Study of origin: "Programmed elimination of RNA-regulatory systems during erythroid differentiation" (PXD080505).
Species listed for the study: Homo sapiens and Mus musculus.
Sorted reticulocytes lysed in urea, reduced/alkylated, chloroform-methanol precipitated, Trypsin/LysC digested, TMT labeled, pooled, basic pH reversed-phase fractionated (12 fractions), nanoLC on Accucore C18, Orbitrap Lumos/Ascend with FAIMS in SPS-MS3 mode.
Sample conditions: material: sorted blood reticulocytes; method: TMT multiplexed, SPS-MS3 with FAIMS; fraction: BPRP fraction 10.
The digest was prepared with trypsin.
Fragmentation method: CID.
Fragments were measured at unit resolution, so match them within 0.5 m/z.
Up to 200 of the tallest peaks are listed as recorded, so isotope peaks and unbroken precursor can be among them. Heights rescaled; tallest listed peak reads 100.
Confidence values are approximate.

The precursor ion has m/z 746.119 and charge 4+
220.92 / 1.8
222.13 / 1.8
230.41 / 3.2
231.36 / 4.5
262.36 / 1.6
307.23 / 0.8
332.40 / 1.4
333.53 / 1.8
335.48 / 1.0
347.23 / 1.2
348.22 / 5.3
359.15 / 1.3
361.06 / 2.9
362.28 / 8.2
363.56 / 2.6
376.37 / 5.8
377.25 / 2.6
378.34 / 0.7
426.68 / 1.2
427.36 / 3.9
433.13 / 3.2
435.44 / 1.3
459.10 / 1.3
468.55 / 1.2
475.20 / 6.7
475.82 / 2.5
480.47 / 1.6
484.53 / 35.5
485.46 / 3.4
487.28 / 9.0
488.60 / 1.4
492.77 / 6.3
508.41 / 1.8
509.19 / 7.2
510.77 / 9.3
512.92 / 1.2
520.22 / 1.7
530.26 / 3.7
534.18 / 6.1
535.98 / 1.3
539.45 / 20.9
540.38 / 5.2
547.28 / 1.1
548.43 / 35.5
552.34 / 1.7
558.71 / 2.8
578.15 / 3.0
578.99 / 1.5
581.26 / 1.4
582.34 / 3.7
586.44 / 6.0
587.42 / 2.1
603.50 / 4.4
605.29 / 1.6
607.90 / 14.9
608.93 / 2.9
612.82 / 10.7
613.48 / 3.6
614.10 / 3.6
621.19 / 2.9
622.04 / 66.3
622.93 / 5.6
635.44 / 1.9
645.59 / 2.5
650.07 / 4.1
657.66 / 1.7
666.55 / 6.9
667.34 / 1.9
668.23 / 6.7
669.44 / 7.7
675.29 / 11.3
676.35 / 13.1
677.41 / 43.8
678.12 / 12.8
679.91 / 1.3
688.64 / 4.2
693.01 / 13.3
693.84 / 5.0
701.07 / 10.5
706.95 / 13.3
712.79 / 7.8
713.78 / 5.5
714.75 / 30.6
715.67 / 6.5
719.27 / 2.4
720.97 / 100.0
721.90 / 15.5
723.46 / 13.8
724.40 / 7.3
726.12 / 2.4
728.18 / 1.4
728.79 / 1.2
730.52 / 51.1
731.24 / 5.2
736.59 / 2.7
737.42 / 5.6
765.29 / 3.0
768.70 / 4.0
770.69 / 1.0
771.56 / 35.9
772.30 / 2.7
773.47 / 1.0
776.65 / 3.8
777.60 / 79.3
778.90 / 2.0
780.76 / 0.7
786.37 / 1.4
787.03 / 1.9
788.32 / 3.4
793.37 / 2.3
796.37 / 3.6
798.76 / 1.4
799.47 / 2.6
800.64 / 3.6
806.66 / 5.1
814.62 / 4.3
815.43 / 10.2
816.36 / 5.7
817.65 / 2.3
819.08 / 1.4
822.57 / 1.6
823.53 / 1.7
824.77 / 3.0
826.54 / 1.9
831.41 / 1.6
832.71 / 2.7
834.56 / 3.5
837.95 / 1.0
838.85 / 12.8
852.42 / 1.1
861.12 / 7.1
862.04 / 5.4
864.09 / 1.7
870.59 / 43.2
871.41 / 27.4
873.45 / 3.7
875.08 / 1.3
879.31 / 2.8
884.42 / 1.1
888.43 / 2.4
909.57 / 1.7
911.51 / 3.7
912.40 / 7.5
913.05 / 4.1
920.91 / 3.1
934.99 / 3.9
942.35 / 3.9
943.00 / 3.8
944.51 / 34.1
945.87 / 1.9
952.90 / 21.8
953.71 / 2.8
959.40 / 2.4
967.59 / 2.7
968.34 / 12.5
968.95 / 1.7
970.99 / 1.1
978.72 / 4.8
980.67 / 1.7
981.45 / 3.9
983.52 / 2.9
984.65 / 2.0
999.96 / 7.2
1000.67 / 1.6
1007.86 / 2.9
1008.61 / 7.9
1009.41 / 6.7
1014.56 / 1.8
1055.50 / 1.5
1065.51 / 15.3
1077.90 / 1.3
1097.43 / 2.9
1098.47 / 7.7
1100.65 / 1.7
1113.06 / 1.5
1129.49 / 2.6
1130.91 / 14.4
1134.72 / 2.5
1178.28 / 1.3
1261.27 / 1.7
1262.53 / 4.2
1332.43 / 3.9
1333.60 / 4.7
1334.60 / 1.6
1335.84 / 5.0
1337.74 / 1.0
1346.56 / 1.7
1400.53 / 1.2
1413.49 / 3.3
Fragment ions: 376.37 = y1 +K(+229.16) | 510.77 = y6++ | 677.41 = y9++ +FEG | 720.97 = y10++ +S | 777.60 = y11++ +L | 870.59 = y12++ +W | 1065.51 = y15++ +DQF | 487.28 = b2 +(+229.16)-EQ | 586.44 = b3 +V | 723.46 = b4 +H | 362.28 = b4++ | 967.59 = b6 +ED | 484.53 = b6++ | 548.43 = b7++ +Q | 622.04 = b8++ +F | 714.75 = b9++ +W | 771.56 = b10++ +L | 952.90 = b13++ +SFE | 706.95 = b15+++ +GR | 539.45 = y7++ or b7-H2O++ | 587.42 = b3 isotope | 724.40 = b4 isotope
Peptide matches: {"(+229.16)-EQVHEDQFWLSFEGRPM(+15.99)EDK(+229.16)": 0.99}
Modified residues: a TMT 6/10/11-plex tag on the N-terminus, oxidation on M17 and a TMT 6/10/11-plex tag on K20
Calculated monoisotopic mass: 2980.4431 Da
Intensity explained: 46%
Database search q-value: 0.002
Organism: Mus musculus
Order taken from the database: E1-Q2, F12-E13, P16-D19